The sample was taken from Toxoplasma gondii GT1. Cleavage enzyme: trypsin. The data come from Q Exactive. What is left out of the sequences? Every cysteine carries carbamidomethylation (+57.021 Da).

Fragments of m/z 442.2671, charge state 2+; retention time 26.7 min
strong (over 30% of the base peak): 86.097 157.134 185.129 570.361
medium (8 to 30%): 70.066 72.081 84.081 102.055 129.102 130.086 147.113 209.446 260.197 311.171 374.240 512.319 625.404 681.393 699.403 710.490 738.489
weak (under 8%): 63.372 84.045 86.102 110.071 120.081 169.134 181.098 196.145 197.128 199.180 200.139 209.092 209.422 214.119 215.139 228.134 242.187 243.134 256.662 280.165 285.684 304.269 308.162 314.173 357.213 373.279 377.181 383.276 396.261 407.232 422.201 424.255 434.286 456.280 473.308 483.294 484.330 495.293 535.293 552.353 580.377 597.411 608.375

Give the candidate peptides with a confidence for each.
ALEPVNLK (prob. 99%)

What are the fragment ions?
70.066 = imm(P), 72.081 = imm(V), 84.045 = imm(E-H2O), 84.081 = imm(K-NH3), 86.097 = imm(L/I), 102.055 = imm(E), 129.102 = y1-H2O, 130.086 = y1-NH3, 147.113 = y1, 157.134 = a2, 169.134 = int PV-CO, 185.129 = b2, 197.128 = int PV, 200.139 = int NL-CO, 214.119 = int VN, 215.139 = int LE-CO, 228.134 = int NL, 242.187 = y2-H2O, 243.134 = int LE, 260.197 = y2, 285.684 = y5^2+, 311.171 = int PVN, 314.173 = b3, 357.213 = y3-NH3, 374.240 = y3, 424.255 = int PVNL, 456.280 = y4-NH3, 473.308 = y4, 570.361 = y5, 681.393 = y6-H2O, 699.403 = y6

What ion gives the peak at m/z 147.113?
The ion at m/z 147.113 is y1, corresponding to the last residue (K), charge 1+.

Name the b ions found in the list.
b2 and b3.

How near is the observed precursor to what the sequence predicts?
Against the calculated m/z of 442.2660, the error is +2.5 ppm.